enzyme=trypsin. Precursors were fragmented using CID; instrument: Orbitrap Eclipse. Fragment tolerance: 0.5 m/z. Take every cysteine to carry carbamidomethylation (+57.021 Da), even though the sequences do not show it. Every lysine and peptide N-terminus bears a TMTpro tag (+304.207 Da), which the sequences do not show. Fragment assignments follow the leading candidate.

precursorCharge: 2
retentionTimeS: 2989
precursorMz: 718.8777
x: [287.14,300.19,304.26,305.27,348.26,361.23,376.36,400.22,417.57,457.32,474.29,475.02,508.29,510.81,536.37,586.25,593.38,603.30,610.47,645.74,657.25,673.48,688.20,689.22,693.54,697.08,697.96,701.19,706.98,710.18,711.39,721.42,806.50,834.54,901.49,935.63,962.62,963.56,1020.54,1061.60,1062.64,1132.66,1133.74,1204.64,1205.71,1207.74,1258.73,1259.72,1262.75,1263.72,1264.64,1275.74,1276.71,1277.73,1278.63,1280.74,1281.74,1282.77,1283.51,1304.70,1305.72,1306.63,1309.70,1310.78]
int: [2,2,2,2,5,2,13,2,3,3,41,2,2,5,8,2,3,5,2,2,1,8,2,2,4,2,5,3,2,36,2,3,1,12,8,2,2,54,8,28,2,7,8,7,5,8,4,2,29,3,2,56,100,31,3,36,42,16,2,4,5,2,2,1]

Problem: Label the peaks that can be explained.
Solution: [(304.26, "y2+"), (474.29, "y4+"), (603.30, "y5+"), (901.49, "y8+"), (1061.60, "y9+"), (376.36, "b1+"), (536.37, "b2+"), (593.38, "b3+"), (721.42, "b4+"), (834.54, "b5+"), (963.56, "b6+"), (1020.54, "b7+"), (1133.74, "b8+"), (1262.75, "b9+"), (457.32, "y4-NH3+"), (348.26, "a1+"), (508.29, "a2+"), (693.54, "a4+"), (710.18, "parent-H2O++"), (1062.64, "y9+ M+1"), (1263.72, "b9+ M+1")]

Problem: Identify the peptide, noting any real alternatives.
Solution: ACGQIEGLER (prob. 99%)

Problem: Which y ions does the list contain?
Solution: y2, y4, y5, y8 and y9.